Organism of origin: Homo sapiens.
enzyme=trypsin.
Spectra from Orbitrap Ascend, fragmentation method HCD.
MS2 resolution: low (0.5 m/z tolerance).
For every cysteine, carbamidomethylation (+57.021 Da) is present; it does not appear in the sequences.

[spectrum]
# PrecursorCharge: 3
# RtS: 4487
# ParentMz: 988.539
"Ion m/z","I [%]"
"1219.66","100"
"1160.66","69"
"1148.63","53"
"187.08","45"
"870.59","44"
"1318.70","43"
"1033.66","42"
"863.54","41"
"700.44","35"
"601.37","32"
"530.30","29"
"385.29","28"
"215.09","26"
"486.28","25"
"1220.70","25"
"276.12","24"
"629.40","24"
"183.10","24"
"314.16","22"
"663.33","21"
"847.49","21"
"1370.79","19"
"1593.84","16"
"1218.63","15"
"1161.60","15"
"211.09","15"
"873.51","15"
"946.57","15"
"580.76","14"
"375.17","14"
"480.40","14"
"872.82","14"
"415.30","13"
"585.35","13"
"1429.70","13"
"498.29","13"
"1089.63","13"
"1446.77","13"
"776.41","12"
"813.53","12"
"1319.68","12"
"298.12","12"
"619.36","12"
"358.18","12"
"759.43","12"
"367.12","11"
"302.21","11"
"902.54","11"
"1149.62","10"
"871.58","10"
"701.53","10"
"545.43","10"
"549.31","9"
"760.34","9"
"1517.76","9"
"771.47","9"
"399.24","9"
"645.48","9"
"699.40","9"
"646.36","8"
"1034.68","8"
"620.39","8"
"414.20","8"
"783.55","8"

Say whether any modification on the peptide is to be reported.
Yes; a heavy SILAC label on K7 and a heavy SILAC label on K27.

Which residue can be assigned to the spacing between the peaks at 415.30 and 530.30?
Gap: 115.00 | Match: aspartate (D) | Residue mass: 115.03

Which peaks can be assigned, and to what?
[(1219.66, "y11"), (1160.66, "b11"), (1148.63, "y10"), (187.08, "a2"), (870.59, "y8"), (1318.70, "y12"), (1033.66, "y9"), (863.54, "b8"), (700.44, "y6"), (601.37, "y5"), (530.30, "y4"), (385.29, "b4"), (215.09, "b2"), (1220.70, "y11+i"), (629.40, "b12^2"), (314.16, "b3"), (1370.79, "b13"), (1593.84, "y14"), (1161.60, "b11+i"), (580.76, "b11^2"), (480.40, "b5-H2O"), (415.30, "y3"), (498.29, "b5"), (1089.63, "b10"), (1446.77, "y13"), (813.53, "y7"), (1319.68, "y12+i"), (759.43, "b14^2"), (302.21, "y2"), (902.54, "y16^2"), (1149.62, "y10+i"), (871.58, "y8+i"), (701.53, "y6+i"), (545.43, "b10^2"), (1517.76, "b14"), (1034.68, "y9+i")]

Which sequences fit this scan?
TIVAINK(+8)DPEAPIFQVADYGIVADLFK(+8)
Match confidence: 99%
Next best: none in contention

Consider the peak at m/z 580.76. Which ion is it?
The ion b11^2 accounts for m/z 580.76: the first 11 residues (TIVAINKDPEA), charge 2+.